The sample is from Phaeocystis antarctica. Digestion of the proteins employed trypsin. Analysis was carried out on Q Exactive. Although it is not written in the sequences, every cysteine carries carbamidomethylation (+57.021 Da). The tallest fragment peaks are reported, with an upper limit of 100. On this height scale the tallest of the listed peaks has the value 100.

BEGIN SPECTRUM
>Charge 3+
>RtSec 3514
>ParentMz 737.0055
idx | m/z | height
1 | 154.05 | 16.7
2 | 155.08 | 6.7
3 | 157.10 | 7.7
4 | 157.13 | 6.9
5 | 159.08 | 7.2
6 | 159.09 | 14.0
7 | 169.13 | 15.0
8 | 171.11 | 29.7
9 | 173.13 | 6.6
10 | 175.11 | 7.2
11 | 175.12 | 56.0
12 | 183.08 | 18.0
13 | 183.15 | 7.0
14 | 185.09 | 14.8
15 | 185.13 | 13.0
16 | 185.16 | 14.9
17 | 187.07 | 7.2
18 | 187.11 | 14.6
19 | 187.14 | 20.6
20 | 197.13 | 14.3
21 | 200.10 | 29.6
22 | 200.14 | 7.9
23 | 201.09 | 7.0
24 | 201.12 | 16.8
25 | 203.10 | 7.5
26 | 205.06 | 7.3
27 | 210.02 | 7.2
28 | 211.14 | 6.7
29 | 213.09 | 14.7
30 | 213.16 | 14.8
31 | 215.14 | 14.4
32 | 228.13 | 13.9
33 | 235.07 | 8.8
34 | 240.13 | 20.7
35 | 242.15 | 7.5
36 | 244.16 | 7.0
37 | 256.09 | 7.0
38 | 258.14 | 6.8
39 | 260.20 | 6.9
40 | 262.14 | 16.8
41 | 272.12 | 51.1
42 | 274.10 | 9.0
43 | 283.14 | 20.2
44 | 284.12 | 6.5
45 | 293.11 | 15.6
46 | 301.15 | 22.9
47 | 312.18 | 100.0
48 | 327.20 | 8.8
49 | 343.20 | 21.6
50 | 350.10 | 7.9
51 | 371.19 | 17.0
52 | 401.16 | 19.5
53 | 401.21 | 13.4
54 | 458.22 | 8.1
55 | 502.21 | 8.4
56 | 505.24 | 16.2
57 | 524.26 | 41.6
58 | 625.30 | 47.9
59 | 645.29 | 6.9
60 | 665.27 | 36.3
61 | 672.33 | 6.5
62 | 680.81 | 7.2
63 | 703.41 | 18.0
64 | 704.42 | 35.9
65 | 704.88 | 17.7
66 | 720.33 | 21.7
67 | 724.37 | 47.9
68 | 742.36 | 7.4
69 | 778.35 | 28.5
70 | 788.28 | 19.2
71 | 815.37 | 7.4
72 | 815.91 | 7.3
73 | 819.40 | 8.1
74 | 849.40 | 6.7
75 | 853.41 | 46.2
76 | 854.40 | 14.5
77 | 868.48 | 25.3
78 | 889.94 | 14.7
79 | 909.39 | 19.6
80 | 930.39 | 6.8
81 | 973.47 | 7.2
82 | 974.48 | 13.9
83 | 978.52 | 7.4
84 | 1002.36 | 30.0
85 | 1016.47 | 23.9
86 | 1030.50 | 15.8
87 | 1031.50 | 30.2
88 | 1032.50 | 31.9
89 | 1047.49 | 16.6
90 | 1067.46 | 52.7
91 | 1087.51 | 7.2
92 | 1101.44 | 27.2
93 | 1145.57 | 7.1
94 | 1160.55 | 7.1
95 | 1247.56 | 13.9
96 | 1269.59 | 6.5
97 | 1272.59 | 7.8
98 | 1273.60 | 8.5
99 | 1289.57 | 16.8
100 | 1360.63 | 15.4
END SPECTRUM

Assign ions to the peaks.
  312.18 y2+
  175.12 y1+
  272.12 b3-H2O+
  625.30 y5+
  724.37 y6+
  853.41 y7+
  524.26 y4+
  665.27 b6+
  1016.47 y8+
  343.20 ALAS internal
  1289.57 y11+
  185.09 b2-H2O+
  274.10 ASD internal
  350.10 SDM[Oxidation] internal
  203.10 b2+
  1087.51 y9+
  175.11 a2+
  680.81 y12++
  256.09 ASD-H2O internal
  645.29 y11++
  849.40 b8+

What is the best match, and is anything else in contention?
TTSDM[Oxidation]LALASDAYEVTPDHR
Estimated probability: 0.99
Looks chimeric with: AQTLQDAIETHMN, 2+, precursor 736.35. Ions: b2+ 200.10, b3+ 301.15, y3+ 401.16, y4+ 502.21, y7+ 815.37, y8+ 930.39